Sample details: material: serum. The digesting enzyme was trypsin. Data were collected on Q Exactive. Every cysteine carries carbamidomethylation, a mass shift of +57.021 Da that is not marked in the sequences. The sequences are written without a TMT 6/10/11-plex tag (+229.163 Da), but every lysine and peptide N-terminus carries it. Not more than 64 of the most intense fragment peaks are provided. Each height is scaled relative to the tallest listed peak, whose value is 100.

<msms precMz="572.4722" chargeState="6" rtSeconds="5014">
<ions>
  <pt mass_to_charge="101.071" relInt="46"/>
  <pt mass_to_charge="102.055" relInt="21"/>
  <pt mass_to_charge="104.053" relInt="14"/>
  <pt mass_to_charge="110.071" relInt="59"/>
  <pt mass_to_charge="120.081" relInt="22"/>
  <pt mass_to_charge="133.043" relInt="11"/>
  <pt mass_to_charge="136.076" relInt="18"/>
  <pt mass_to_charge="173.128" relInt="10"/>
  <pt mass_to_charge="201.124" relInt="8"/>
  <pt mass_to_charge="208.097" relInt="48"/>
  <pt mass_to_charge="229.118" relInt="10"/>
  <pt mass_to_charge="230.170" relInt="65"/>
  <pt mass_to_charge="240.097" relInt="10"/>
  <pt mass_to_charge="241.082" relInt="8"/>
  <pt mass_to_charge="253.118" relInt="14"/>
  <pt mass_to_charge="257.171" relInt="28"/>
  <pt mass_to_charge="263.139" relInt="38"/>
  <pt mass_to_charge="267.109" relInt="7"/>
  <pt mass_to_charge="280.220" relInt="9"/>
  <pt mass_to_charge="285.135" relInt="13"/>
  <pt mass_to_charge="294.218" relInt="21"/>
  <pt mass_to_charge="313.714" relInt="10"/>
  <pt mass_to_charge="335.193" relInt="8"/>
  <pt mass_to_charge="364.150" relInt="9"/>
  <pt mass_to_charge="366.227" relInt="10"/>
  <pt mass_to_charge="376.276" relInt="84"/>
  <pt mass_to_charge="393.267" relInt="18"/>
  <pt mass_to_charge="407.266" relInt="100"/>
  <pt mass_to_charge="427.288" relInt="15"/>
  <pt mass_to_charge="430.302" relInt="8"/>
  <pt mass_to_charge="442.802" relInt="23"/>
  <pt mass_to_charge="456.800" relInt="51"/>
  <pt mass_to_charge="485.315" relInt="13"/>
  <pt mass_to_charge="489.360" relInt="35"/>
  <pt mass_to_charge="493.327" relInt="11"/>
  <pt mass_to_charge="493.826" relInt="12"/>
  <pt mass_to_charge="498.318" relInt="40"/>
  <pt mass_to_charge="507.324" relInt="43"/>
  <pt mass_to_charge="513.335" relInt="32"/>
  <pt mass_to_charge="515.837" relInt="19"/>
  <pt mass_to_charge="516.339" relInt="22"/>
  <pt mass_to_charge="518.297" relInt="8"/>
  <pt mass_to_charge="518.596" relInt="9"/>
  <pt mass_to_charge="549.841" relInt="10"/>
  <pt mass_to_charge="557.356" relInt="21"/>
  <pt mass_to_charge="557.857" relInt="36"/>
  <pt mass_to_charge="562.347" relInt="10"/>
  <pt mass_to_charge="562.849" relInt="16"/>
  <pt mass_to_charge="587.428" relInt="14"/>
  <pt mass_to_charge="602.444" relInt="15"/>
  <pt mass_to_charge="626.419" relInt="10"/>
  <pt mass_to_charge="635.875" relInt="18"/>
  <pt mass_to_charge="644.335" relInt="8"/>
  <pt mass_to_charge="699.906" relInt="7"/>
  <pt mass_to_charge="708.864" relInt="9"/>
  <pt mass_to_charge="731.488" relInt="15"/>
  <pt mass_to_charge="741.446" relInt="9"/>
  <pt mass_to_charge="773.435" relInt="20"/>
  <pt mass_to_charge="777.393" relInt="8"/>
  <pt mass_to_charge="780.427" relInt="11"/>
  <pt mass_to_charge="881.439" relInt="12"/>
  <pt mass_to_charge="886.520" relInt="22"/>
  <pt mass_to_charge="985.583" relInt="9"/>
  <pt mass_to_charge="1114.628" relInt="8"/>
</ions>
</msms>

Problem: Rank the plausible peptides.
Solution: KPEVTQEQMTVFHEALACMDLHK
Conf.: 0.99

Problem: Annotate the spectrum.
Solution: 101.07 [imm(Q)], 102.06 [imm(E)], 104.05 [imm(M)], 110.07 [imm(H)], 120.08 [imm(F)], 133.04 [imm(C(cam))], 173.13 [internal VT-CO], 201.12 [internal VT], 229.12 [internal EV], 230.17 [tag ion], 257.17 [y(2) 2+], 267.11 [internal HE], 285.14 [internal FH], 294.22 [b(1) 2+], 313.71 [y(3) 2+], 376.28 [y(1)], 407.27 [b(3) 2+], 456.80 [b(4) 2+], 498.32 [b(5)-H2O 2+], 507.32 [b(5) 2+], 513.34 [y(2)], 518.60 [y(11) 3+], 562.35 [b(6)-H2O 2+], 587.43 [b(1)], 626.42 [y(3)], 635.88 [b(7) 2+], 699.91 [b(8) 2+], 708.86 [y(10) 2+], 741.45 [y(4)], 777.39 [y(11) 2+]

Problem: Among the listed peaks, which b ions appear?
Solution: b1, b3, b4, b5, b7 and b8.